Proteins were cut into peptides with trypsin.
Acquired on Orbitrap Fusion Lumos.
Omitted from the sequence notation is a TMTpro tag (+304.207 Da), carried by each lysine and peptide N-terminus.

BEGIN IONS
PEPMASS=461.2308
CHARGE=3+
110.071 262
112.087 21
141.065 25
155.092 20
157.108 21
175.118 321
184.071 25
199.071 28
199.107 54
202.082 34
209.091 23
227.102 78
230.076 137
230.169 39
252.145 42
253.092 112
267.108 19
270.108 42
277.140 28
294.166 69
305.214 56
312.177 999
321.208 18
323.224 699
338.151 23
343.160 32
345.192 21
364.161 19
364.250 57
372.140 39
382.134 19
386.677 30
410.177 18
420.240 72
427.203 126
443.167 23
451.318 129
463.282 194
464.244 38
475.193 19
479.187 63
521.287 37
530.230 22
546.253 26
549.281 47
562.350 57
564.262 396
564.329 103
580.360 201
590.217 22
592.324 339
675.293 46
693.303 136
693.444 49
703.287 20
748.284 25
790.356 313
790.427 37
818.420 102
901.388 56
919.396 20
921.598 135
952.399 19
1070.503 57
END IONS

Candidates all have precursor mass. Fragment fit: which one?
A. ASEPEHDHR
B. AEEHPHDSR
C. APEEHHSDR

A, namely ASEPEHDHR.

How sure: 0.99
Matched peaks:
Imm-H	110.071
Imm-R-NH3	112.087
y1-H2O	157.108
y1	175.118
internal-EP-CO	199.107
internal-EP-H2O	209.091
internal-EP	227.102
internal-HD	253.092
internal-EH	267.108
y2-H2O	294.166
intact tag	305.214
y2	312.177
y5-H2O++	338.151
internal-PEH	364.161
internal-EHD	382.134
y6-H2O++	386.677
y3-NH3	410.177
y3	427.203
b2	463.282
internal-PEHD	479.187
y4-H2O	546.253
y4	564.262
a3	564.329
b3	592.324
y5-H2O	675.293
y5	693.303
y6	790.356
a5	790.427
b5	818.420
y7-H2O	901.388
y7	919.396
b7	1070.503